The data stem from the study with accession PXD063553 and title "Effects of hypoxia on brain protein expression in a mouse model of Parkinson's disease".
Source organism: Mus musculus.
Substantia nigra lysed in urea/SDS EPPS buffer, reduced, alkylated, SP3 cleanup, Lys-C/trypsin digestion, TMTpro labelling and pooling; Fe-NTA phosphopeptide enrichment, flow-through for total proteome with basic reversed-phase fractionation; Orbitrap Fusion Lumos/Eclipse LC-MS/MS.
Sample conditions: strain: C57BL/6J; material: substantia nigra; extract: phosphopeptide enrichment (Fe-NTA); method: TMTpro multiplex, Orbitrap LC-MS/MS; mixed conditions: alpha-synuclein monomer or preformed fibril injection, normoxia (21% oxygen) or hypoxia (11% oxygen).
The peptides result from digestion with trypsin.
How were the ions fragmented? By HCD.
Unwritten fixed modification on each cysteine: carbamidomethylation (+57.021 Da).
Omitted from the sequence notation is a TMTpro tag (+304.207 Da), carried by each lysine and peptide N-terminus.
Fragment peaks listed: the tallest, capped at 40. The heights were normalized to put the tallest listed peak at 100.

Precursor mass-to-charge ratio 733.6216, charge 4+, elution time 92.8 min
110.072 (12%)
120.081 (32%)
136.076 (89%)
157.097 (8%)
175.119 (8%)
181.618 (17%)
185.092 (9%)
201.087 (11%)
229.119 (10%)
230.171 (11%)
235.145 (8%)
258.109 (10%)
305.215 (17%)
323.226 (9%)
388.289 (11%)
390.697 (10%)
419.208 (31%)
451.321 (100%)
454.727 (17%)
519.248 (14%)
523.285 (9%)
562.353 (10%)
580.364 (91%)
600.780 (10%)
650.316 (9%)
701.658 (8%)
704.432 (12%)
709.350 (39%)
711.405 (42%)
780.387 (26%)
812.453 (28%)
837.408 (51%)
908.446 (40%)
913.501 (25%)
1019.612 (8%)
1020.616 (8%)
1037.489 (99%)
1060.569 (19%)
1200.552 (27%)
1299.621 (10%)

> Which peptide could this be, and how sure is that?
1) W[Dioxidation]GEAGAEYVVESTGVFTTMEK | 0.90

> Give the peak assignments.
{"120.081": "immonium F", "136.076": "immonium Y", "157.097": "internal GV", "201.087": "internal EA", "229.119": "internal VE", "258.109": "internal GEA", "305.215": "cleaved tag", "451.321": "y1", "523.285": "b1", "562.353": "y2-H2O", "580.364": "y2", "709.350": "b3", "711.405": "y3", "780.387": "b4", "812.453": "y4", "837.408": "b5", "908.446": "b6", "913.501": "y5", "1037.489": "b7", "1060.569": "y6", "1200.552": "b8", "1299.621": "b9"}